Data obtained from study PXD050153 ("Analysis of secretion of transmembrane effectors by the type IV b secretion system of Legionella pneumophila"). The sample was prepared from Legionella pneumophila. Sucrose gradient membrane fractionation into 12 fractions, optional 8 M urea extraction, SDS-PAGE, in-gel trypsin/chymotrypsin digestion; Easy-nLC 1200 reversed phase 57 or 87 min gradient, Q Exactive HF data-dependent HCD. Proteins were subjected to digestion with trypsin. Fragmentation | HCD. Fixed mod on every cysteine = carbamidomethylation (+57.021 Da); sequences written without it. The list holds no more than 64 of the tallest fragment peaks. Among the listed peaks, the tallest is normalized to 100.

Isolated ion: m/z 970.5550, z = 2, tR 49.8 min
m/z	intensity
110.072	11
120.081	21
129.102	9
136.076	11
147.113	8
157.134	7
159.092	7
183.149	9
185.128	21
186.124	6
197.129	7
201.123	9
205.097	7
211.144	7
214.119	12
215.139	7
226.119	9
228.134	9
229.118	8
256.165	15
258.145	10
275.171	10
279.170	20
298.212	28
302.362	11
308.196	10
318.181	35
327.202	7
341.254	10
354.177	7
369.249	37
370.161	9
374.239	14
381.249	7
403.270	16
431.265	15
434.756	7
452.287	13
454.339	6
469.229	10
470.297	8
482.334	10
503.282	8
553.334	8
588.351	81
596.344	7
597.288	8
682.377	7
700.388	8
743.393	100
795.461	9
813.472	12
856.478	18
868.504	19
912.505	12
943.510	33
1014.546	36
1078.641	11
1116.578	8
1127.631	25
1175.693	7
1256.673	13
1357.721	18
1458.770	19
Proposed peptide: LALALTTELASLPE[Methyl]EVQK (confidence 85%)
Modifications: methylation on E14; Elemental formula: C87H150N20O29; Calculated mass: 1939.0878 Da; Precursor mass error: +4.0 ppm; Matched intensity: 58%; Observed mass: 1939.095 Da; Residues the ladder does not order: L1-A2, P13-E14
Peaks accounted for:
y1-H2O	129.102
y1	147.113
a2	157.134
internal-LP-CO	183.149
b2	185.128
internal-LT-H2O	197.129
internal-SL	201.123
internal-LP	211.144
internal-LT	215.139
internal-VQ	228.134
internal-EV	229.118
internal-ALA	256.165
y2-NH3	258.145
y2	275.171
b3	298.212
a4	341.254
b4	369.249
internal-PE[Methyl]E	370.161
y3	374.239
a5	454.339
internal-PE[Methyl]EV	469.229
b5	482.334
y4	503.282
internal-PE[Methyl]EVQ	597.288
y6	743.393
b8-H2O	795.461
b8	813.472
y7	856.478
y8	943.510
y9	1014.546
y10	1127.631
y11	1256.673
y12	1357.721
y13	1458.770